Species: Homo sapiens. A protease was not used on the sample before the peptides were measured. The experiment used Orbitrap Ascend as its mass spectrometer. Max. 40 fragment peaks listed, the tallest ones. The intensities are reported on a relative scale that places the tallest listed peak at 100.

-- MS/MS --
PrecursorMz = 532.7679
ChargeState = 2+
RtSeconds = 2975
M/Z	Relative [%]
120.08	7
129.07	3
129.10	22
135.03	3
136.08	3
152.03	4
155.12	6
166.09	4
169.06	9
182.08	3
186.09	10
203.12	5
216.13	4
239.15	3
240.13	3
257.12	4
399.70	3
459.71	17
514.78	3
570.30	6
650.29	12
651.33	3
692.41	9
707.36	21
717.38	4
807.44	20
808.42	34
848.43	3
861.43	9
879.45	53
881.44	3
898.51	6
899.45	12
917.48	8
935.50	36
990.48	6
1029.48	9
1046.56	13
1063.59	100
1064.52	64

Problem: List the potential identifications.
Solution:
  GQATHRFTF (confident, 99%)

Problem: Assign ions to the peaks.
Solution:
mz,ion
166.09,y(1)
570.30,y(4)
707.36,y(5)
808.42,y(6)
879.45,y(7)
186.09,b(2)
257.12,b(3)
651.33,b(6)
399.70,b(7)^2
899.45,b(8)
990.48,y(8)-NH3
169.06,b(2)-NH3
881.44,b(8)-H2O
1064.52,parent
120.08,Imm-F
Likely co-fragmented peptide: KQDTVRVAF, 2+, precursor 532.30. Ions: y(6) 692.41, y(7) 807.44, b(8) 898.51, y(8) 935.50